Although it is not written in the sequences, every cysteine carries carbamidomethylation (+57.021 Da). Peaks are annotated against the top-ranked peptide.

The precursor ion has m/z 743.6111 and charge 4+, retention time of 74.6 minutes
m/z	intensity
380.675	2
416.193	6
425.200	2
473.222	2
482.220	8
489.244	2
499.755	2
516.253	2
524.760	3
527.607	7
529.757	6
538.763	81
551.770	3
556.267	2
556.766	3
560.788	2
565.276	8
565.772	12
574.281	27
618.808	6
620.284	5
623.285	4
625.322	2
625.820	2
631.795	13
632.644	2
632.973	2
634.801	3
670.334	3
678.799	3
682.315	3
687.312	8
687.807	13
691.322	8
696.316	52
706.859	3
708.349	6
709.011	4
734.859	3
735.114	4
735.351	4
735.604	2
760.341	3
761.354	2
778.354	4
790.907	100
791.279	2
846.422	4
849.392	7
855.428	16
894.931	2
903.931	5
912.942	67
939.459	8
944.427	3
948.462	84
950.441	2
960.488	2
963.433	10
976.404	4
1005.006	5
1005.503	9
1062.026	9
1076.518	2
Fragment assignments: 380.675 [b8-H2O++] | 416.193 [b9-H2O++] | 425.200 [b9++] | 482.220 [b10++] | 489.244 [b5] | 527.607 [y15+++] | 529.757 [b11-H2O++] | 538.763 [b11++] | 565.276 [b12-H2O++] | 565.772 [b12-NH3++] | 574.281 [b12++] | 620.284 [b6] | 623.285 [b13-NH3++] | 631.795 [b13++] | 632.644 [y18+++] | 632.973 [y18+++ iso1] | 670.334 [y19+++] | 687.312 [b14-H2O++] | 687.807 [b14-NH3++] | 691.322 [b7] | 696.316 [b14++] | 706.859 [y13++] | 708.349 [y20+++] | 760.341 [b8-H2O] | 778.354 [b8] | 790.907 [y15++] | 846.422 [y16-H2O++] | 849.392 [b9] | 855.428 [y16++] | 903.931 [y17-H2O++] | 912.942 [y17++] | 939.459 [y18-H2O++] | 948.462 [y18++] | 963.433 [b10] | 1005.006 [y19++] | 1005.503 [y19++ iso1] | 1062.026 [y20++] | 1076.518 [b11]
ID: RSSSAMASANLADEPAPDVEAEDGRLGVR [very likely]
Modified residues: none; Elemental formula: C120H199N39O47S; Explained intensity: 90%; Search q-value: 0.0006; From protein: Caskin-1 (Caskin1, Q6P9K8); Species: Mus musculus; Measured neutral mass: 2970.415 Da; Order not shown by the fragments: R1-A5, P15-A16, P17-R29

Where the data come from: The sample derives from Mus musculus. Cross-linking mass spectrometry with the MS-cleavable cross-linker DSSO was used to map protein-protein interactions and complex architecture in synaptosome and microsome fractions from mouse hippocampus and cerebellum. Each preparation was fractionated by strong cation exchange and the later, higher-charged fractions were analysed by LC-MS. Synaptosomes/microsomes isolated by sucrose-gradient centrifugation, cross-linked with 1 mM DSSO, reduced, alkylated, Lys-C/trypsin digested, SCX fractionated; C18 reversed-phase LC on Orbitrap with CID-MS2-MS3-ETD-MS2 acquisition. Sample conditions: run type: fraction series; strain: C57BL/6; material: cerebellum; extract: synaptosome fraction; treatment: DSSO cross-linking; fraction: SCX fraction 17. The peptides come from proteins digested with trypsin. Spectra were acquired by CID fragmentation; the instrument was LTQ Orbitrap Elite.